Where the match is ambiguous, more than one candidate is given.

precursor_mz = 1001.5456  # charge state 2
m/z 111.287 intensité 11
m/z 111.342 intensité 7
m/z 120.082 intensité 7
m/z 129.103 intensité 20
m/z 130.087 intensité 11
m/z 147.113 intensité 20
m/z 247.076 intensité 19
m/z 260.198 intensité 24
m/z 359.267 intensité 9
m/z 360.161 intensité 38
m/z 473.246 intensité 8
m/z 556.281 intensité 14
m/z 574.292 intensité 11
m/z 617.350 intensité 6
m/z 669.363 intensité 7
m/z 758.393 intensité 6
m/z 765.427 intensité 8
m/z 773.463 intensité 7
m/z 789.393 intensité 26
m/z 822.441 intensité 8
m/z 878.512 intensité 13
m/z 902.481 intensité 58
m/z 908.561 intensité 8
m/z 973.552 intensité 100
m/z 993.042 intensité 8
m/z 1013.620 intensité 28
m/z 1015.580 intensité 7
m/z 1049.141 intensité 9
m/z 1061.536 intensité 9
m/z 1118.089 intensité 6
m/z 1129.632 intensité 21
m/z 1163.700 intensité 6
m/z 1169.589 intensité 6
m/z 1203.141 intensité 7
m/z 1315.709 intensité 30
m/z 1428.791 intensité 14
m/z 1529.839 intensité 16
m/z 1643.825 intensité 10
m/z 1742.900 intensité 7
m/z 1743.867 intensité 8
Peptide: MDLLTLWNLEREEVLK - very strong
PTMs: none; Molecular formula: C90H148N22O27S; Mass error: +8.1 ppm; Explained intensity: 52%; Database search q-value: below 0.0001; Taxon: Methanococcus maripaludis; Order not shown by the fragments: M1-D2, L9-E10
Annotated peaks:
- y1, 147.113
- y2, 260.198
- y3, 359.267
- y5, 617.350
- y6, 773.463
- y8, 1015.580
- y9, 1129.632
- y10, 1315.709
- y11, 1428.791
- y12, 1529.839
- y12²⁺, 765.427
- y14²⁺, 878.512
- b2, 247.076
- b3, 360.161
- b4, 473.246
- b5, 574.292
- b13, 1643.825
- b14, 1742.900
- y1-H2O, 129.103
- y1-NH3, 130.087
- b5-H2O, 556.281
- b6-H2O, 669.363
- prec-NH3²⁺, 993.042

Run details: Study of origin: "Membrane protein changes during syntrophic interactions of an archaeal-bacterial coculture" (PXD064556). Organisms in this study: Nitratidesulfovibrio vulgaris str. Hildenborough and Methanococcus maripaludis S2. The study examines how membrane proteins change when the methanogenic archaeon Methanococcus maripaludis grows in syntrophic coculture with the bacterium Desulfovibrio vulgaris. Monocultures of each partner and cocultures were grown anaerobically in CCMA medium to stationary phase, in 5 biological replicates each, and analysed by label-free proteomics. Sample conditions: material: whole cells; medium: CCMA medium, anaerobic, 37 °C; time: stationary phase. Proteins were proteolysed with trypsin. Acquisition details: instrument Orbitrap Exploris 480, fragmentation HCD.